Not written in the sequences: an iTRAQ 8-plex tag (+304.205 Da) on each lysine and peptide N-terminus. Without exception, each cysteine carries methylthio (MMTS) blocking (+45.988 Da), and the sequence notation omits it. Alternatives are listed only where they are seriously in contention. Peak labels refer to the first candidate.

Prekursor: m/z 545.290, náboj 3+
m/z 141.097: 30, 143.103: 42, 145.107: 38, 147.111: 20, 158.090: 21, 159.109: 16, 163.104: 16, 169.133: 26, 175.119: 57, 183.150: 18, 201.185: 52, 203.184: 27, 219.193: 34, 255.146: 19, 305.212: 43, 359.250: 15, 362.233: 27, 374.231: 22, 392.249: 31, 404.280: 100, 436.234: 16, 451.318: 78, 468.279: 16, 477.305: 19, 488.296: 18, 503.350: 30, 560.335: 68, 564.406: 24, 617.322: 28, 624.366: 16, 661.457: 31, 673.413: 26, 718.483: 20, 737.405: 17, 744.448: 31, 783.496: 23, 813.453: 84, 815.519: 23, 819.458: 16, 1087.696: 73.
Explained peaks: 158.09 [y1-NH3]; 175.12 [y1]; 305.21 [cleaved tag]; 436.23 [y4]; 468.28 [b1]; 624.37 [b3]
Proposed sequence: YVGVSSDSVGGFR
Conf.: fairly confident
Calculated mass: 1632.8414 Da
Explained intensity: 13%
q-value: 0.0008
Protein's organism: Homo sapiens
Measured neutral mass: 1632.848 Da

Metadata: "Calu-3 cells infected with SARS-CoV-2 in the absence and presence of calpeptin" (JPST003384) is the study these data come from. The analysed material came from Homo sapiens. Experimental condition: strain: Calu-3; material: cells. Digestion protease: trypsin. Instrument of acquisition: TripleTOF 5600.